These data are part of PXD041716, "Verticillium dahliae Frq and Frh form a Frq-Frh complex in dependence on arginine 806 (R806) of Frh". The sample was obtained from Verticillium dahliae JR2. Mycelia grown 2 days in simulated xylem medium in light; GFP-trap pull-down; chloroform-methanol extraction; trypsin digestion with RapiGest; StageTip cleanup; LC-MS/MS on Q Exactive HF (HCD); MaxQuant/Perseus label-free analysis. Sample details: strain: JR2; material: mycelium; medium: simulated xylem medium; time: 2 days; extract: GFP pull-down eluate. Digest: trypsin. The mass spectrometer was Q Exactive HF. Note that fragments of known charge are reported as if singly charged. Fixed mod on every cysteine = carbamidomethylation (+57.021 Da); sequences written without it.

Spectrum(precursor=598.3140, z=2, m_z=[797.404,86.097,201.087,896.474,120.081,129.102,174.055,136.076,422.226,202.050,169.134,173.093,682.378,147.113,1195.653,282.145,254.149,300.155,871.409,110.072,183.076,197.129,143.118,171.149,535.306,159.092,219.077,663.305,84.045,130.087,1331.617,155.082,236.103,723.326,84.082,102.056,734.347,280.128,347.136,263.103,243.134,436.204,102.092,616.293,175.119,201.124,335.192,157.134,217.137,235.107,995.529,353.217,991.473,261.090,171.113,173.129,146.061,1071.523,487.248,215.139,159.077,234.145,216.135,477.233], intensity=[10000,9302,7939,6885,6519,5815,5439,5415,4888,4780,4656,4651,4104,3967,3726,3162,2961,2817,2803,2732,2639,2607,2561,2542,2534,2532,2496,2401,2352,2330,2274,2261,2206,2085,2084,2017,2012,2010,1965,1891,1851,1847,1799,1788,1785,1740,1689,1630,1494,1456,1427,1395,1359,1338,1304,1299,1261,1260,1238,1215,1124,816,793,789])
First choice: EAVVDFLSTSK
Estimated probability: 0.99
Mods: none; Formula: C53H86N12O19; Precursor error: +0.2 ppm; Matched intensity: 54%; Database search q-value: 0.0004; Observed mass: 1194.613 Da; Residues whose order the peaks leave open: E1-A2
Fragment ions: 797.404 (y7) | 86.097 (L/I immonium) | 201.087 (b2) | 896.474 (y8) | 120.081 (F immonium) | 129.102 (y1-H2O) | 422.226 (y4) | 173.093 (a2) | 682.378 (y6) | 147.113 (y1) | 282.145 (b3-H2O) | 300.155 (b3) | 183.076 (b2-H2O) | 143.118 (int AV-CO) | 535.306 (y5) | 84.045 (E-H2O immonium) | 130.087 (y1-NH3) | 84.082 (K-NH3 immonium) | 102.056 (a1) | 263.103 (int DF) | 201.124 (int LS) | 335.192 (y3) | 235.107 (int DF-CO) | 171.113 (int AV) | 173.129 (int LS-CO) | 234.145 (y2) | 216.135 (y2-H2O)